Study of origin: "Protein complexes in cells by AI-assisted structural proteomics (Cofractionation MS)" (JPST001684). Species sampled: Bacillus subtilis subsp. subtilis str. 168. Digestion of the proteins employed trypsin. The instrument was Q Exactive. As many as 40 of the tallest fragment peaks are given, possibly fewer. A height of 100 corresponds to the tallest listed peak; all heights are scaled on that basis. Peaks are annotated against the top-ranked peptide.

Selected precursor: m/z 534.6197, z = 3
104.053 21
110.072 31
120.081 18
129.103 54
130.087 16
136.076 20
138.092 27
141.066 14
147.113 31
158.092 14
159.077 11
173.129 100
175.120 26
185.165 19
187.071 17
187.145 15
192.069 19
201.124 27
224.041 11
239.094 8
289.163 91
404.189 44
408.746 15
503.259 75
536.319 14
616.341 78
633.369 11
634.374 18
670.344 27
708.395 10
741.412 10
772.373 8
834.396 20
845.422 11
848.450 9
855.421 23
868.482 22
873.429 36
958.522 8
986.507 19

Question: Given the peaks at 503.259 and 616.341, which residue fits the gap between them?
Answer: The distance between the peaks is 113.082, which fits the residue mass of leucine or isoleucine (L/I), 113.084.

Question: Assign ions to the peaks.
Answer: 175.120 y1, 289.163 y3, 404.189 y4, 503.259 y5, 616.341 y6, 958.522 y9, 708.395 y13++, 187.071 b2, 772.373 b7, 873.429 b8, 986.507 b9, 158.092 y1-NH3, 855.421 b8-H2O, 159.077 a2, 104.053 imm M

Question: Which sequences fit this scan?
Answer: ADMIRGQTIIVDGGR
ID confidence: confident

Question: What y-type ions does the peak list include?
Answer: y1, y3, y4, y5, y6, y9 and y13.

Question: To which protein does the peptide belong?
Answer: Enoyl-[acyl-carrier-protein] reductase [NADPH] FabL (fabL, P71079), residues 232 to 246.

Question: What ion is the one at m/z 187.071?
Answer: m/z 187.071 is due to b2, that is, the first 2 residues (AD), charge 1+.